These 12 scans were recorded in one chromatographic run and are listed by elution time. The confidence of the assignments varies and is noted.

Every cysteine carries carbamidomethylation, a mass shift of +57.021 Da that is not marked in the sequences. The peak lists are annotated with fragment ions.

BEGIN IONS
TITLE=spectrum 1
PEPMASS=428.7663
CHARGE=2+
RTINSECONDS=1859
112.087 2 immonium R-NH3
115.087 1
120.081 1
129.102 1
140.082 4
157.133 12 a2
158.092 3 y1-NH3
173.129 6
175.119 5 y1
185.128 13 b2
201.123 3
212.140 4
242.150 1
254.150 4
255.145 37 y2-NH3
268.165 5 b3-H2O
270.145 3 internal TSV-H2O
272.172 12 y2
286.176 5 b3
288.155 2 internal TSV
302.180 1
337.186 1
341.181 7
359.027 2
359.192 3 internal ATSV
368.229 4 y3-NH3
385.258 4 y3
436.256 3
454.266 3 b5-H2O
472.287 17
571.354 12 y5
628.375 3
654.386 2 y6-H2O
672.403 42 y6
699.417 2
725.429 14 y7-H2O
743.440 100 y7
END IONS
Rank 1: LATSVIPR (prob. 75%)
Measured neutral mass: 855.518 Da

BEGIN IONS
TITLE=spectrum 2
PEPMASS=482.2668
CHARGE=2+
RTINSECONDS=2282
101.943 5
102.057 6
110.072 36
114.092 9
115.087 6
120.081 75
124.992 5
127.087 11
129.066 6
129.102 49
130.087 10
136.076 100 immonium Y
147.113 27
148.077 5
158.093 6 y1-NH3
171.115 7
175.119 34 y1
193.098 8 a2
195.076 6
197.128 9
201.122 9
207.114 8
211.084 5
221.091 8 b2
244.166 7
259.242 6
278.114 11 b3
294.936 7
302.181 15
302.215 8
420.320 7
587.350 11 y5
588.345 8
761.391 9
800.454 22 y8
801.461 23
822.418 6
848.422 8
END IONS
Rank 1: YGGVLEAVR (prob. 95%)
PTMs: none
Chemical formula: C43H70N12O13
Error: +0.5 ppm
Cleavages seen: 5 of 8
Protein: Myosin D (C6JVY6)
Organism: Phaeodactylum tricornutum
Measured neutral mass: 962.519 Da

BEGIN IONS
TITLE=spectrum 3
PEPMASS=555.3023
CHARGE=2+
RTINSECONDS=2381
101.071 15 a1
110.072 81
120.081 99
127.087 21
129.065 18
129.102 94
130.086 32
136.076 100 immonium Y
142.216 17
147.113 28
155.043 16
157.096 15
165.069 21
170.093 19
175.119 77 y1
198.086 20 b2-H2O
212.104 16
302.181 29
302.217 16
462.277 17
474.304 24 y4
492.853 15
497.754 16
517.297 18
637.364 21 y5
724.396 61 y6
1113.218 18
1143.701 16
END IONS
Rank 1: QSGLSYSIVR (prob. 90%)
PTMs: none
Chemical formula: C48H80N14O16
Error: +2.1 ppm
Cleavages seen: 4 of 9
Protein: NAD(P)-binding domain-containing protein (PHATR_46720, B5Y3K5)
Organism: Phaeodactylum tricornutum
Measured neutral mass: 1108.590 Da

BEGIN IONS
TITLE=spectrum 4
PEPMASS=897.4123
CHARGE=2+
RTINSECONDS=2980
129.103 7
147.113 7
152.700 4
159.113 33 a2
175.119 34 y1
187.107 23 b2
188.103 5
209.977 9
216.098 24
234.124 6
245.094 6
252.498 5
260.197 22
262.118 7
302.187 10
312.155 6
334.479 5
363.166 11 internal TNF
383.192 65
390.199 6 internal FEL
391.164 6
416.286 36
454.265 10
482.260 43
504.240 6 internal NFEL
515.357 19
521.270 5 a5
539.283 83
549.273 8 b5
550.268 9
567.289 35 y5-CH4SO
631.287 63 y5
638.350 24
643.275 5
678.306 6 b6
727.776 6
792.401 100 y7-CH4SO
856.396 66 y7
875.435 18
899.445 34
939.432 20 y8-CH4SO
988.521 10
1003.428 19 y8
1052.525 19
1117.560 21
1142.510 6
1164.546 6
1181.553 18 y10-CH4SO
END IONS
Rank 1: SVTNFELM[Oxidation]PQPPM[Oxidation]DR (prob. 99%)
PTMs: oxidation on M8 and oxidation on M13
Chemical formula: C76H120N20O26S2
Error: -1.3 ppm
Cleavages seen: 7 of 14
Protein: FAD/NAD(P)-binding domain-containing protein (PTTT1_LOCUS10684, A0A8J9TGN5)
Organism: Phaeodactylum tricornutum
Measured neutral mass: 1792.810 Da

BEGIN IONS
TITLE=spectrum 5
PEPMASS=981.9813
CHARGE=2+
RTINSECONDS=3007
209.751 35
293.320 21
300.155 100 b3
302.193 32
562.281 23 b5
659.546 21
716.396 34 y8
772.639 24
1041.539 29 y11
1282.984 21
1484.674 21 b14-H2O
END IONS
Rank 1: ADIVYLCSPNNPTGAAATK (prob. 60%)
Measured neutral mass: 1961.948 Da

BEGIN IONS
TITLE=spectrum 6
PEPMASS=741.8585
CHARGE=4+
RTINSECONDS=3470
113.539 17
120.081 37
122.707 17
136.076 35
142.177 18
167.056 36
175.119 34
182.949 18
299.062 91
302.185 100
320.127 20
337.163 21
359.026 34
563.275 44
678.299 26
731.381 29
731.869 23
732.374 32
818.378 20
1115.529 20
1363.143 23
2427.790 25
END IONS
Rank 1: unassigned
Measured neutral mass: 2963.405 Da

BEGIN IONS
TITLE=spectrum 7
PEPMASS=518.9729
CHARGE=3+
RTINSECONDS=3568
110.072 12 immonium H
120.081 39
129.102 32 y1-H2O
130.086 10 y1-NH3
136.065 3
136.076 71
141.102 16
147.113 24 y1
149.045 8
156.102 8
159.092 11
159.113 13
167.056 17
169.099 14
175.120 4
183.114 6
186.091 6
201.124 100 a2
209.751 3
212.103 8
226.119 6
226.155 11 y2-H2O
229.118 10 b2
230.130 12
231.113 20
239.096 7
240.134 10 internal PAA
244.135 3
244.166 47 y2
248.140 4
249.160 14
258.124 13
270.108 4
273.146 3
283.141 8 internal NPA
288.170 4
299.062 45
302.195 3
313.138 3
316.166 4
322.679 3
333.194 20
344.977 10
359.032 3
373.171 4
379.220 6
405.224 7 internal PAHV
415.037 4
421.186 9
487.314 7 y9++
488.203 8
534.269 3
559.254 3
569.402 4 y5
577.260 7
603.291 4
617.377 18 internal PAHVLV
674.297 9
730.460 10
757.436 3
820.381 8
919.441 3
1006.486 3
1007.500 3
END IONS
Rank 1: DINPAAPAHVLVIPK (prob. 90%)
PTMs: none
Chemical formula: C72H119N19O19
Error: +2.5 ppm
Cleavages seen: 5 of 14
Protein: HIT domain-containing protein (PTTT1_LOCUS40419, A0A8J9SCT8)
Organism: Phaeodactylum tricornutum
Measured neutral mass: 1553.897 Da

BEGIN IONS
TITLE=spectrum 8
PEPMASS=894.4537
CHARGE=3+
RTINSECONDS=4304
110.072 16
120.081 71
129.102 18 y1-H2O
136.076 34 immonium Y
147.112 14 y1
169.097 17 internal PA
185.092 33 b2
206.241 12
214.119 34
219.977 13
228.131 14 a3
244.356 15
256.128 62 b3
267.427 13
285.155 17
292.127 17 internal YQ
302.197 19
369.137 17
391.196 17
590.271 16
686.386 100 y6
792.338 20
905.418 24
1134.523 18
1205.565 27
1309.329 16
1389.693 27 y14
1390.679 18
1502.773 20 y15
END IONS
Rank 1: SPAYELYQQVIGSGEASSKPQSQVK (prob. 90%)
PTMs: none
Chemical formula: C117H185N31O41
Error: +1.8 ppm
Cleavages seen: 6 of 24
Protein: Peptidase S59 domain-containing protein (PTTT1_LOCUS11406, A0A8J9T8E7)
Organism: Phaeodactylum tricornutum
Measured neutral mass: 2680.339 Da

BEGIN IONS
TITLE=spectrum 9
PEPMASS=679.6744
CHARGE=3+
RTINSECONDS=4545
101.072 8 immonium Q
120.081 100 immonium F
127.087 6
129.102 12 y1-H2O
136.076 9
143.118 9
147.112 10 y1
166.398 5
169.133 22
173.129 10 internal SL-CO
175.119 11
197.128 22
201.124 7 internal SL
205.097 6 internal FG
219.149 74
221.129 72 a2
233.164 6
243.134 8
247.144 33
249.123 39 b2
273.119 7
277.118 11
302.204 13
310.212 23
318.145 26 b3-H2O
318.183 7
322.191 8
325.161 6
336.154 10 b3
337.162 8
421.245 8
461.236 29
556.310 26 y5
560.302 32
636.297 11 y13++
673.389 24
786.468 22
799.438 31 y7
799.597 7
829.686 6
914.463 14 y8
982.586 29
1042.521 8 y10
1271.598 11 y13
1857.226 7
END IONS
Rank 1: TFSLFGLGGDGADSRPPSQK (prob. 90%)
PTMs: none
Chemical formula: C89H137N25O30
Error: +2.5 ppm
Cleavages seen: 8 of 19
Protein: Uncharacterized protein (PHATRDRAFT_49618, B7GB85)
Organism: Phaeodactylum tricornutum
Measured neutral mass: 2036.001 Da
Another precursor seems to contribute: VFEPVLIVGQEK/2 at m/z 679.39, with 247.14 -> b2; 461.24 -> y4; 560.30 -> y5; 673.39 -> y6; 786.47 -> y7; 982.59 -> y9

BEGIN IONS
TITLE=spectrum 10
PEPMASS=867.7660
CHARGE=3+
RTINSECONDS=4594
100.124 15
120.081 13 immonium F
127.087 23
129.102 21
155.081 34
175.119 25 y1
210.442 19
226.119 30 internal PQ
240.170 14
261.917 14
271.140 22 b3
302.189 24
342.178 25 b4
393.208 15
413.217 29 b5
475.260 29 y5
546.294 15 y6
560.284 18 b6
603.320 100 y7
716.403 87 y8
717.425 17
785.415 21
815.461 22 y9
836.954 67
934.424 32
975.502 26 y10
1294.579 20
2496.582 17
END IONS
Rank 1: AAQAAFPQLESNGGGNLCVIGAGAATR (prob. 90%)
PTMs: only the fixed ones
Chemical formula: C109H177N35O37S
Error: -0.1 ppm
Cleavages seen: 11 of 26
Protein: Uncharacterized protein (PHATRDRAFT_20677, B7G0Q2)
Organism: Phaeodactylum tricornutum
Measured neutral mass: 2600.276 Da

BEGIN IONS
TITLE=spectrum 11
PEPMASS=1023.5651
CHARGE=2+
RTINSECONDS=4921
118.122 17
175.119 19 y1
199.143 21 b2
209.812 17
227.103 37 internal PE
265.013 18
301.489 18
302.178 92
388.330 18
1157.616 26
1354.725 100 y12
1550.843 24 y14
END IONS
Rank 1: VVAPEPVPTPLESLQSQVR (prob. 60%)
Measured neutral mass: 2045.116 Da

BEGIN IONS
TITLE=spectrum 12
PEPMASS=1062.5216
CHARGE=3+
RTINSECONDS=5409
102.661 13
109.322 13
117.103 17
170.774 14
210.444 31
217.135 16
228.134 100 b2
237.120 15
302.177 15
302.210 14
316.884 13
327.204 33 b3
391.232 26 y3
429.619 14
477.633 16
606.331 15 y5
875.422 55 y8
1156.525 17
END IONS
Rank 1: VQVVM[Oxidation]NTEGRPLDADIELWQGPDNTPFK (prob. 60%)
Measured neutral mass: 3184.543 Da

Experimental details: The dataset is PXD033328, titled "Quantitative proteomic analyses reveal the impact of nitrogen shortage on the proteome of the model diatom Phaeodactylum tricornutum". The sample derives from Phaeodactylum tricornutum. The study provides a reference proteome of the model diatom Phaeodactylum tricornutum under nitrogen shortage. Cells were grown for 7 days in triplicate flasks in nitrogen-rich (10N10P) or nitrate-free (00N10P) artificial seawater medium, and proteomes were compared by label-free quantitative proteomics. Digestion: trypsin. MS2 spectra: HCD, acquired on Q Exactive HF.